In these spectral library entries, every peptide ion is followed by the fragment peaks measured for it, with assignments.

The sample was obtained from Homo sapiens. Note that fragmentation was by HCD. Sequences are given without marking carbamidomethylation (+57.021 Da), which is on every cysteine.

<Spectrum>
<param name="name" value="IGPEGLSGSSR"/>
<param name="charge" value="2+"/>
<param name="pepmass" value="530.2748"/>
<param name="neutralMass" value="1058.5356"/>
<ions>
  <Peak mz="110.072" intensity="6"/>
  <Peak mz="115.087" intensity="2"/>
  <Peak mz="127.087" intensity="5" ion="int(GP-CO)"/>
  <Peak mz="129.103" intensity="6"/>
  <Peak mz="131.082" intensity="2"/>
  <Peak mz="136.076" intensity="12"/>
  <Peak mz="141.102" intensity="6"/>
  <Peak mz="155.081" intensity="2" ion="int(GP)"/>
  <Peak mz="158.092" intensity="2" ion="y1-NH3"/>
  <Peak mz="159.076" intensity="1" ion="int(EG-CO)"/>
  <Peak mz="169.097" intensity="6"/>
  <Peak mz="171.113" intensity="2" ion="b2"/>
  <Peak mz="175.119" intensity="10" ion="y1"/>
  <Peak mz="181.108" intensity="1"/>
  <Peak mz="186.088" intensity="1"/>
  <Peak mz="187.072" intensity="2" ion="int(EG)"/>
  <Peak mz="192.078" intensity="1"/>
  <Peak mz="201.069" intensity="2"/>
  <Peak mz="204.135" intensity="1"/>
  <Peak mz="209.104" intensity="3"/>
  <Peak mz="219.079" intensity="6"/>
  <Peak mz="227.101" intensity="2" ion="int(PE)"/>
  <Peak mz="238.120" intensity="1" ion="y5-H2O 2+"/>
  <Peak mz="240.135" intensity="1"/>
  <Peak mz="247.075" intensity="22"/>
  <Peak mz="249.160" intensity="5"/>
  <Peak mz="266.124" intensity="2"/>
  <Peak mz="269.106" intensity="3"/>
  <Peak mz="284.010" intensity="1"/>
  <Peak mz="284.124" intensity="3" ion="int(GPE)"/>
  <Peak mz="295.169" intensity="1"/>
  <Peak mz="318.112" intensity="8"/>
  <Peak mz="331.198" intensity="1"/>
  <Peak mz="351.204" intensity="1"/>
  <Peak mz="362.708" intensity="2"/>
  <Peak mz="369.214" intensity="2"/>
  <Peak mz="371.714" intensity="15"/>
  <Peak mz="396.695" intensity="1" ion="y8 2+"/>
  <Peak mz="406.203" intensity="7" ion="y4"/>
  <Peak mz="407.231" intensity="1"/>
  <Peak mz="416.262" intensity="2"/>
  <Peak mz="436.216" intensity="8" ion="b5-H2O"/>
  <Peak mz="445.222" intensity="100" ion="y9 2+"/>
  <Peak mz="454.228" intensity="3" ion="b5"/>
  <Peak mz="464.727" intensity="2" ion="y10-H2O 2+"/>
  <Peak mz="473.733" intensity="17" ion="y10 2+"/>
  <Peak mz="487.300" intensity="6"/>
  <Peak mz="493.237" intensity="25" ion="y5"/>
  <Peak mz="519.789" intensity="1"/>
  <Peak mz="574.331" intensity="18"/>
  <Peak mz="606.318" intensity="13" ion="y6"/>
  <Peak mz="645.368" intensity="17"/>
  <Peak mz="663.340" intensity="9" ion="y7"/>
  <Peak mz="679.317" intensity="2"/>
  <Peak mz="691.371" intensity="2"/>
  <Peak mz="710.074" intensity="2"/>
  <Peak mz="736.338" intensity="5"/>
  <Peak mz="742.422" intensity="31"/>
  <Peak mz="774.375" intensity="5" ion="y8-H2O"/>
  <Peak mz="790.437" intensity="6"/>
  <Peak mz="792.384" intensity="23" ion="y8"/>
  <Peak mz="810.380" intensity="2"/>
  <Peak mz="813.458" intensity="7"/>
  <Peak mz="850.476" intensity="2"/>
  <Peak mz="883.430" intensity="2"/>
  <Peak mz="889.436" intensity="7" ion="y9"/>
  <Peak mz="928.481" intensity="5"/>
  <Peak mz="946.459" intensity="12" ion="y10"/>
  <Peak mz="1012.463" intensity="3"/>
</ions>
</Spectrum>
Posterior probability: 99%

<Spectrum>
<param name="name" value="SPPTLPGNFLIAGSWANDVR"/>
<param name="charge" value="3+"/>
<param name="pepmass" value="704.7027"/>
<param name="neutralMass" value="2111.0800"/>
<ions>
  <Peak mz="117.262" intensity="2"/>
  <Peak mz="120.081" intensity="37" ion="immonium F"/>
  <Peak mz="130.065" intensity="2"/>
  <Peak mz="140.480" intensity="2"/>
  <Peak mz="151.922" intensity="2"/>
  <Peak mz="157.097" intensity="10" ion="a2"/>
  <Peak mz="159.092" intensity="22" ion="immonium W"/>
  <Peak mz="175.119" intensity="17" ion="y1"/>
  <Peak mz="176.270" intensity="3"/>
  <Peak mz="176.528" intensity="3"/>
  <Peak mz="177.384" intensity="3"/>
  <Peak mz="185.092" intensity="9" ion="b2"/>
  <Peak mz="190.818" intensity="3"/>
  <Peak mz="193.373" intensity="4"/>
  <Peak mz="198.116" intensity="3"/>
  <Peak mz="245.872" intensity="4"/>
  <Peak mz="261.021" intensity="3"/>
  <Peak mz="269.121" intensity="4"/>
  <Peak mz="272.168" intensity="3"/>
  <Peak mz="274.186" intensity="49" ion="y2"/>
  <Peak mz="275.194" intensity="4"/>
  <Peak mz="284.009" intensity="7"/>
  <Peak mz="294.951" intensity="4"/>
  <Peak mz="305.992" intensity="7"/>
  <Peak mz="313.024" intensity="9"/>
  <Peak mz="315.040" intensity="17"/>
  <Peak mz="382.699" intensity="6"/>
  <Peak mz="405.956" intensity="4"/>
  <Peak mz="414.286" intensity="4"/>
  <Peak mz="442.737" intensity="7"/>
  <Peak mz="443.723" intensity="9"/>
  <Peak mz="456.235" intensity="23"/>
  <Peak mz="471.987" intensity="6"/>
  <Peak mz="490.247" intensity="4"/>
  <Peak mz="496.275" intensity="14" ion="b5"/>
  <Peak mz="496.988" intensity="8"/>
  <Peak mz="503.256" intensity="19" ion="y4"/>
  <Peak mz="512.776" intensity="9"/>
  <Peak mz="521.967" intensity="5"/>
  <Peak mz="529.277" intensity="6" ion="int(PGNFL)"/>
  <Peak mz="574.294" intensity="52" ion="y5"/>
  <Peak mz="616.305" intensity="4"/>
  <Peak mz="676.301" intensity="5"/>
  <Peak mz="713.383" intensity="6"/>
  <Peak mz="718.093" intensity="5"/>
  <Peak mz="760.372" intensity="33" ion="y6"/>
  <Peak mz="764.390" intensity="32" ion="b8"/>
  <Peak mz="778.393" intensity="6"/>
  <Peak mz="847.405" intensity="26" ion="y7"/>
  <Peak mz="886.434" intensity="16"/>
  <Peak mz="893.444" intensity="6" ion="b9-H2O"/>
  <Peak mz="904.425" intensity="100" ion="y8"/>
  <Peak mz="911.461" intensity="46" ion="b9"/>
  <Peak mz="957.449" intensity="7" ion="y9-H2O"/>
  <Peak mz="975.465" intensity="62" ion="y9"/>
  <Peak mz="1007.515" intensity="13" ion="b10-NH3"/>
  <Peak mz="1024.545" intensity="49" ion="b10"/>
  <Peak mz="1070.547" intensity="6"/>
  <Peak mz="1088.547" intensity="33" ion="y10"/>
  <Peak mz="1137.623" intensity="6" ion="b11"/>
  <Peak mz="1828.922" intensity="6"/>
</ions>
</Spectrum>
Posterior probability: 98%

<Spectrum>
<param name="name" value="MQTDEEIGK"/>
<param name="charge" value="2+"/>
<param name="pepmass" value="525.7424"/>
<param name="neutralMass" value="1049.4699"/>
<ions>
  <Peak mz="84.045" intensity="4" ion="immonium E-H2O"/>
  <Peak mz="84.081" intensity="4" ion="immonium K-NH3"/>
  <Peak mz="86.097" intensity="5" ion="immonium L/I"/>
  <Peak mz="88.195" intensity="3"/>
  <Peak mz="104.053" intensity="100" ion="immonium M"/>
  <Peak mz="129.103" intensity="6" ion="y1-H2O"/>
  <Peak mz="147.112" intensity="7" ion="y1"/>
  <Peak mz="148.272" intensity="4"/>
  <Peak mz="149.074" intensity="42"/>
  <Peak mz="164.388" intensity="5"/>
  <Peak mz="204.135" intensity="26" ion="y2"/>
  <Peak mz="243.081" intensity="7" ion="b2-NH3"/>
  <Peak mz="260.107" intensity="27" ion="b2"/>
  <Peak mz="317.218" intensity="19" ion="y3"/>
  <Peak mz="475.166" intensity="7" ion="int(TDEE)"/>
  <Peak mz="531.984" intensity="4"/>
  <Peak mz="562.759" intensity="6"/>
  <Peak mz="566.935" intensity="5"/>
  <Peak mz="567.049" intensity="5"/>
  <Peak mz="575.302" intensity="6" ion="y5"/>
  <Peak mz="593.769" intensity="5"/>
  <Peak mz="606.855" intensity="5"/>
  <Peak mz="670.292" intensity="5"/>
  <Peak mz="690.330" intensity="7" ion="y6"/>
  <Peak mz="718.920" intensity="5"/>
  <Peak mz="791.379" intensity="38" ion="y7"/>
  <Peak mz="853.108" intensity="6"/>
  <Peak mz="902.408" intensity="20" ion="y8-NH3"/>
  <Peak mz="967.967" intensity="5"/>
  <Peak mz="1053.529" intensity="6"/>
</ions>
</Spectrum>
Posterior probability: 99%

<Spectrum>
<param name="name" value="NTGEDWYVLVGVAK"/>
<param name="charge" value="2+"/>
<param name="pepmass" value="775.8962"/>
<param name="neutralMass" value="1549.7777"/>
<ions>
  <Peak mz="110.072" intensity="5"/>
  <Peak mz="120.081" intensity="16"/>
  <Peak mz="129.066" intensity="12"/>
  <Peak mz="129.103" intensity="19" ion="y1-H2O"/>
  <Peak mz="130.086" intensity="6" ion="y1-NH3"/>
  <Peak mz="136.076" intensity="17" ion="immonium Y"/>
  <Peak mz="143.081" intensity="24"/>
  <Peak mz="147.113" intensity="24" ion="y1"/>
  <Peak mz="158.092" intensity="5"/>
  <Peak mz="159.077" intensity="13" ion="int(TG)"/>
  <Peak mz="159.092" intensity="20" ion="immonium W"/>
  <Peak mz="169.061" intensity="3" ion="int(GE-H2O)"/>
  <Peak mz="170.092" intensity="3"/>
  <Peak mz="171.076" intensity="34"/>
  <Peak mz="175.119" intensity="6"/>
  <Peak mz="177.102" intensity="3"/>
  <Peak mz="183.148" intensity="3"/>
  <Peak mz="186.088" intensity="3"/>
  <Peak mz="187.071" intensity="14" ion="int(GE)"/>
  <Peak mz="188.103" intensity="83" ion="a2"/>
  <Peak mz="198.087" intensity="12" ion="b2-H2O"/>
  <Peak mz="199.072" intensity="5" ion="b2-NH3"/>
  <Peak mz="199.108" intensity="3"/>
  <Peak mz="199.181" intensity="3"/>
  <Peak mz="200.139" intensity="4" ion="y2-H2O"/>
  <Peak mz="205.098" intensity="4"/>
  <Peak mz="211.144" intensity="4"/>
  <Peak mz="213.159" intensity="4" ion="int(VL)"/>
  <Peak mz="216.098" intensity="88" ion="b2"/>
  <Peak mz="218.150" intensity="33" ion="y2"/>
  <Peak mz="227.102" intensity="4"/>
  <Peak mz="229.118" intensity="3"/>
  <Peak mz="242.149" intensity="3"/>
  <Peak mz="244.167" intensity="10"/>
  <Peak mz="251.150" intensity="5"/>
  <Peak mz="255.109" intensity="6" ion="b3-H2O"/>
  <Peak mz="258.144" intensity="16"/>
  <Peak mz="263.140" intensity="4" ion="int(YV)"/>
  <Peak mz="270.109" intensity="3" ion="int(TGE-H2O)"/>
  <Peak mz="273.119" intensity="15" ion="b3"/>
  <Peak mz="284.125" intensity="13"/>
  <Peak mz="286.138" intensity="5"/>
  <Peak mz="288.118" intensity="5" ion="int(TGE)"/>
  <Peak mz="298.101" intensity="3"/>
  <Peak mz="300.155" intensity="5"/>
  <Peak mz="302.116" intensity="4" ion="int(DW)"/>
  <Peak mz="305.113" intensity="10"/>
  <Peak mz="317.218" intensity="5" ion="y3"/>
  <Peak mz="350.145" intensity="4"/>
  <Peak mz="357.142" intensity="3"/>
  <Peak mz="357.249" intensity="40"/>
  <Peak mz="358.253" intensity="42"/>
  <Peak mz="369.213" intensity="11"/>
  <Peak mz="374.169" intensity="4" ion="a4"/>
  <Peak mz="374.240" intensity="71" ion="y4"/>
  <Peak mz="384.152" intensity="6" ion="b4-H2O"/>
  <Peak mz="385.134" intensity="11" ion="b4-NH3"/>
  <Peak mz="397.210" intensity="5"/>
  <Peak mz="402.161" intensity="5" ion="b4"/>
  <Peak mz="403.147" intensity="4" ion="int(TGED)"/>
  <Peak mz="419.197" intensity="5"/>
  <Peak mz="465.178" intensity="13" ion="int(DWY)"/>
  <Peak mz="469.190" intensity="3"/>
  <Peak mz="471.336" intensity="5"/>
  <Peak mz="473.308" intensity="40" ion="y5"/>
  <Peak mz="486.268" intensity="14"/>
  <Peak mz="499.182" intensity="4" ion="b5-H2O"/>
  <Peak mz="500.163" intensity="6" ion="b5-NH3"/>
  <Peak mz="517.190" intensity="11" ion="b5"/>
  <Peak mz="564.247" intensity="12" ion="int(DWYV)"/>
  <Peak mz="571.219" intensity="5"/>
  <Peak mz="586.392" intensity="64" ion="y6"/>
  <Peak mz="628.340" intensity="20"/>
  <Peak mz="633.303" intensity="4"/>
  <Peak mz="675.266" intensity="5"/>
  <Peak mz="677.329" intensity="5"/>
  <Peak mz="684.372" intensity="16"/>
  <Peak mz="685.253" intensity="5" ion="b6-H2O"/>
  <Peak mz="685.459" intensity="60" ion="y7"/>
  <Peak mz="732.366" intensity="4"/>
  <Peak mz="744.377" intensity="4"/>
  <Peak mz="750.314" intensity="6"/>
  <Peak mz="766.885" intensity="4" ion="prec-H2O 2+"/>
  <Peak mz="773.653" intensity="3"/>
  <Peak mz="810.837" intensity="6"/>
  <Peak mz="845.402" intensity="4"/>
  <Peak mz="848.356" intensity="5"/>
  <Peak mz="848.523" intensity="100" ion="y8"/>
  <Peak mz="863.383" intensity="4"/>
  <Peak mz="864.408" intensity="5"/>
  <Peak mz="948.384" intensity="5"/>
  <Peak mz="971.536" intensity="67"/>
  <Peak mz="1034.608" intensity="43" ion="y9"/>
  <Peak mz="1097.526" intensity="4"/>
  <Peak mz="1141.633" intensity="17"/>
  <Peak mz="1149.631" intensity="47" ion="y10"/>
  <Peak mz="1271.648" intensity="6"/>
  <Peak mz="1278.684" intensity="13" ion="y11"/>
  <Peak mz="1335.691" intensity="68" ion="y12"/>
  <Peak mz="1367.742" intensity="18"/>
</ions>
</Spectrum>
Posterior probability: 99%